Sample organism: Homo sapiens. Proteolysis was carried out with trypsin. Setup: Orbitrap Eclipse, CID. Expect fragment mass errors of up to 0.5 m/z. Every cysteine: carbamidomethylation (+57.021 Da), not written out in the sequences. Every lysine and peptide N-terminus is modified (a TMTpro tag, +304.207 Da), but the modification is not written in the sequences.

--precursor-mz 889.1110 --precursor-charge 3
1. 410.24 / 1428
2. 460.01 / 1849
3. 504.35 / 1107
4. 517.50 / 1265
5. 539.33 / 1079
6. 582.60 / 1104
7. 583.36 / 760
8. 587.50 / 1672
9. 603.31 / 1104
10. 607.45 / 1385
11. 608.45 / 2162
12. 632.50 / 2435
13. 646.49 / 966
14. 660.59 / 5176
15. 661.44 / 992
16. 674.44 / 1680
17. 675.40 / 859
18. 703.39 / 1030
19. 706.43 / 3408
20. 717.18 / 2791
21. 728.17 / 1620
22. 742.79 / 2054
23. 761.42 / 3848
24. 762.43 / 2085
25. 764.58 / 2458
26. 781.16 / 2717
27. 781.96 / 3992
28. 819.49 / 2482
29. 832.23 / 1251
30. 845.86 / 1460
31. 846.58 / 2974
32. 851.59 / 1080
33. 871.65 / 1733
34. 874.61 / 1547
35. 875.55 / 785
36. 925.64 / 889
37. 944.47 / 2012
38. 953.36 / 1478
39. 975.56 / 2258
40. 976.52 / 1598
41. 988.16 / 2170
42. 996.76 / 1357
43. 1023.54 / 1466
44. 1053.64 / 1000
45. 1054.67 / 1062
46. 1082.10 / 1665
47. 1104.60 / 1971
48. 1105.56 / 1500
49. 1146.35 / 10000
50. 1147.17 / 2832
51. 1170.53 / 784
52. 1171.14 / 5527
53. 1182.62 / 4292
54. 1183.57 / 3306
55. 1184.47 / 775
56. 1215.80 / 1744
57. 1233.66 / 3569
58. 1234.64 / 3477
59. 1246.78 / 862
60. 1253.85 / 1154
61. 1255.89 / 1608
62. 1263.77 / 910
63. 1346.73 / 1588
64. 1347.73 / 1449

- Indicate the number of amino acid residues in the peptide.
  21 residues.

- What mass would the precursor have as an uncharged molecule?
  The value is 2664.311 Da, the product of (m/z − 1.00728) and 3.

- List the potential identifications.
  NSTPFMAEHLEETLSAVTNNR
Estimated confidence: 0.99

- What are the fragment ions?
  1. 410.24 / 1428 [n/a]
2. 460.01 / 1849 [n/a]
3. 504.35 / 1107 [y4]
4. 517.50 / 1265 [n/a]
5. 539.33 / 1079 [n/a]
6. 582.60 / 1104 [n/a]
7. 583.36 / 760 [n/a]
8. 587.50 / 1672 [n/a]
9. 603.31 / 1104 [y5]
10. 607.45 / 1385 [b3]
11. 608.45 / 2162 [n/a]
12. 632.50 / 2435 [n/a]
13. 646.49 / 966 [n/a]
14. 660.59 / 5176 [b9++]
15. 661.44 / 992 [n/a]
16. 674.44 / 1680 [y6]
17. 675.40 / 859 [y6 isotope]
18. 703.39 / 1030 [n/a]
19. 706.43 / 3408 [n/a]
20. 717.18 / 2791 [b10++]
21. 728.17 / 1620 [n/a]
22. 742.79 / 2054 [n/a]
23. 761.42 / 3848 [y7]
24. 762.43 / 2085 [y7 isotope]
25. 764.58 / 2458 [n/a]
26. 781.16 / 2717 [n/a]
27. 781.96 / 3992 [n/a]
28. 819.49 / 2482 [n/a]
29. 832.23 / 1251 [n/a]
30. 845.86 / 1460 [b12++]
31. 846.58 / 2974 [n/a]
32. 851.59 / 1080 [b5]
33. 871.65 / 1733 [n/a]
34. 874.61 / 1547 [y8]
35. 875.55 / 785 [y8 isotope]
36. 925.64 / 889 [n/a]
37. 944.47 / 2012 [n/a]
38. 953.36 / 1478 [n/a]
39. 975.56 / 2258 [y9]
40. 976.52 / 1598 [y9 isotope]
41. 988.16 / 2170 [n/a]
42. 996.76 / 1357 [b15++]
43. 1023.54 / 1466 [n/a]
44. 1053.64 / 1000 [b7]
45. 1054.67 / 1062 [n/a]
46. 1082.10 / 1665 [n/a]
47. 1104.60 / 1971 [y10]
48. 1105.56 / 1500 [y10 isotope]
49. 1146.35 / 10000 [n/a]
50. 1147.17 / 2832 [n/a]
51. 1170.53 / 784 [n/a]
52. 1171.14 / 5527 [n/a]
53. 1182.62 / 4292 [b8]
54. 1183.57 / 3306 [b8 isotope]
55. 1184.47 / 775 [n/a]
56. 1215.80 / 1744 [n/a]
57. 1233.66 / 3569 [y11]
58. 1234.64 / 3477 [y11 isotope]
59. 1246.78 / 862 [n/a]
60. 1253.85 / 1154 [n/a]
61. 1255.89 / 1608 [n/a]
62. 1263.77 / 910 [n/a]
63. 1346.73 / 1588 [y12]
64. 1347.73 / 1449 [y12 isotope]

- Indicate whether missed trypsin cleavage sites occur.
  Missed cleavages: none.

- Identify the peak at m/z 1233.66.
  m/z 1233.66, ion y11, the last 11 residues (EETLSAVTNNR), charge 1+.

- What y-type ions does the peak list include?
  y4, y5, y6, y7, y8, y9, y10, y11 and y12.

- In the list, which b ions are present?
  b3, b5, b7, b8, b9, b10, b12 and b15.